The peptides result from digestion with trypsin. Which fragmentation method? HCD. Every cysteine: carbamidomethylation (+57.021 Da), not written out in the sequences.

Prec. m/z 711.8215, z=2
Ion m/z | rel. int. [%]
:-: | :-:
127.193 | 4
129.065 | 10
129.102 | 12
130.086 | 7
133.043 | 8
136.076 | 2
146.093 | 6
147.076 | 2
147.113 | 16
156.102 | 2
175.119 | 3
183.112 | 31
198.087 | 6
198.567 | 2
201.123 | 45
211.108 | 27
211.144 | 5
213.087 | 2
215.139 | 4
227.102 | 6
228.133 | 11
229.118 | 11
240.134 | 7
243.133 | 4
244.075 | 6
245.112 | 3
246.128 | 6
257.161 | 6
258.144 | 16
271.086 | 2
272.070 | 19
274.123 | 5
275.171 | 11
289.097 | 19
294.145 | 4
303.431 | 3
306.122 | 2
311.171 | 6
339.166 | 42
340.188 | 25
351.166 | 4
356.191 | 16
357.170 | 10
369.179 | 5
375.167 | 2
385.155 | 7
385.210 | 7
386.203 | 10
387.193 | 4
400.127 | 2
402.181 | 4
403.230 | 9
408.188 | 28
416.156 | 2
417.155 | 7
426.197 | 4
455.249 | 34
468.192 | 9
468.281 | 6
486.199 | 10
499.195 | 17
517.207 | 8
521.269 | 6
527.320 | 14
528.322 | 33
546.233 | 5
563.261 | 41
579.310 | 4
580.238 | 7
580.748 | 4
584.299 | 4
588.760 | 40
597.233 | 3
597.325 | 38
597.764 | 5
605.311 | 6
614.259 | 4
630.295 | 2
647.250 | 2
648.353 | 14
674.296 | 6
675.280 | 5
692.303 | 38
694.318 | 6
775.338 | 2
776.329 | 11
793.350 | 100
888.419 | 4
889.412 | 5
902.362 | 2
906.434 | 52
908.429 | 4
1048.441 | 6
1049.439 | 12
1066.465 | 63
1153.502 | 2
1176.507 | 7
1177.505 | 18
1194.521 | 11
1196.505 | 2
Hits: {"EVQCLTECQQK": "secure"}
Modified residues: only the fixed ones; Elemental formula: C56H95N17O22S2; Calculated monoisotopic mass: 1421.6279 Da; Error: +0.4 ppm; Cleavages seen: 9 of 10; Residues the ladder does not order: E1-V2
Annotation:
147.113,y1
275.171,y2
403.230,y3
563.261,y4
692.303,y5
793.350,y6
906.434,y7
1066.465,y8
1194.521,y9
597.764,y9(2+)
229.118,b2
517.207,b4
630.295,b5
129.102,y1-H2O
130.086,y1-NH3
257.161,y2-H2O
258.144,y2-NH3
386.203,y3-NH3
546.233,y4-NH3
674.296,y5-H2O
675.280,y5-NH3
775.338,y6-H2O
776.329,y6-NH3
888.419,y7-H2O
889.412,y7-NH3
1049.439,y8-NH3
1176.507,y9-H2O
1177.505,y9-NH3
588.760,y9-H2O(2+)
211.108,b2-H2O
339.166,b3-H2O
499.195,b4-H2O
201.123,a2
215.139,int(LT)
228.133,int(VQ)
246.128,int(CL-CO)
274.123,int(CL)
289.097,int(QC)
375.167,int(CLT)
402.181,int(QCL)
417.155,int(CQQ)
133.043,C(cam) immonium